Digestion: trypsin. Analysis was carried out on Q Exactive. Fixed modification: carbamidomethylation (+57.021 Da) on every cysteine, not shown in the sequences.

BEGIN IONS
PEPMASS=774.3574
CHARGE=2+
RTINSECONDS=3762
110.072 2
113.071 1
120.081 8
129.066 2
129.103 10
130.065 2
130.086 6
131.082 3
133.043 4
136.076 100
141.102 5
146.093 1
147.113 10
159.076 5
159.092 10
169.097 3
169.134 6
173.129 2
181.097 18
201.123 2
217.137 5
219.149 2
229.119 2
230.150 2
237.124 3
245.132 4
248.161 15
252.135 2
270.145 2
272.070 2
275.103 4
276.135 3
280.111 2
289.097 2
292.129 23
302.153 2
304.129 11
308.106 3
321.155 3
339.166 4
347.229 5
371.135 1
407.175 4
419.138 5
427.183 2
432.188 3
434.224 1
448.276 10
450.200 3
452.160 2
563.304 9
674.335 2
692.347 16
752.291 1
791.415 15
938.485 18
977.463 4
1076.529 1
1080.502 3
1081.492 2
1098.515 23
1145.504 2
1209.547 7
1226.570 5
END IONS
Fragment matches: 147.113 is y1 | 248.161 is y2 | 347.229 is y3 | 448.276 is y4 | 563.304 is y5 | 692.347 is y6 | 791.415 is y7 | 938.485 is y8 | 1098.515 is y9 | 1226.570 is y10 | 159.076 is b2 | 450.200 is b4 | 129.103 is y1-18 | 130.086 is y1-17 | 230.150 is y2-18 | 674.335 is y6-18 | 1080.502 is y9-18 | 1081.492 is y9-17 | 1209.547 is y10-17 | 304.129 is b3-18 | 432.188 is b4-18 | 131.082 is a2 | 173.129 is internal TV-28 | 201.123 is internal TV | 229.119 is internal VE | 280.111 is internal CF-28 | 289.097 is internal QC | 292.129 is internal YQ | 308.106 is internal CF | 407.175 is internal CFV | 452.160 is internal YQC | 120.081 is imm F | 133.043 is imm C(cam) | 136.076 is imm Y
Candidate sequences: {"GTYQCFVEDTVTK": "99%"}
Mods: only the fixed ones
Precursor mass error: +1.9 ppm
Bond coverage: 11 of 12
Neutral mass: 1546.700 Da
Order taken from the database: G1-T2